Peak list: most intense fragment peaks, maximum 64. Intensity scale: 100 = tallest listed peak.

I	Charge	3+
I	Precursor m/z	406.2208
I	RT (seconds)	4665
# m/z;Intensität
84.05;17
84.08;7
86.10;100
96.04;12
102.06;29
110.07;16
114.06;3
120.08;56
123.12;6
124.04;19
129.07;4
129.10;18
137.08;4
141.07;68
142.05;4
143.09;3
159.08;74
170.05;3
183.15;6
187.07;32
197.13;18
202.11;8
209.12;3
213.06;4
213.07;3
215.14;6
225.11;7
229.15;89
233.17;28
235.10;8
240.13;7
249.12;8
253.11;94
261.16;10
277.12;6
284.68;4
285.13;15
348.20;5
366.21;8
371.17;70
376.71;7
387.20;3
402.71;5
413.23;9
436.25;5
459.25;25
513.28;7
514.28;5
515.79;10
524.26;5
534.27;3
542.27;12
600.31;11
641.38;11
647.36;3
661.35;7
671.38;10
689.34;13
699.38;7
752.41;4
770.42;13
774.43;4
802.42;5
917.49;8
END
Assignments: 229.15 is y2, 366.21 is y3, 513.28 is y4, 641.38 is y5, 770.42 is y6, 917.49 is y7, 459.25 is y7 2+, 515.79 is y8 2+, 187.07 is b2, 348.20 is y3-H2O, 752.41 is y6-H2O, 376.71 is y6-H2O 2+, 534.27 is b9-H2O 2+, 159.08 is a2, 233.17 is internal IF-CO, 249.12 is internal FE-CO, 261.16 is internal IF, 277.12 is internal FE, 285.13 is internal FH, 413.23 is internal KFH, 542.27 is internal EKFH, 84.05 is imm. E-H2O, 84.08 is imm. K-NH3, 86.10 is imm. L/I, 102.06 is imm. E, 110.07 is imm. H, 120.08 is imm. F
Best hit: GEIFEKFHPI
Assignment confidence: 0.99
Mods: none; Species: Homo sapiens; Order not fixed by the main ion series: G1-E2, P9-I10

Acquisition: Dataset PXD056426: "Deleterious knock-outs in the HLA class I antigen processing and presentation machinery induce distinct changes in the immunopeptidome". The sample under study is from Homo sapiens. Experimental condition: strain: HAP1; material: cultured cells; extract: HLA class I immunopeptides (W6/32 immunoprecipitation). No enzymatic digestion preceded the measurement of these peptides. Precursors were fragmented using HCD; instrument: Q Exactive HF.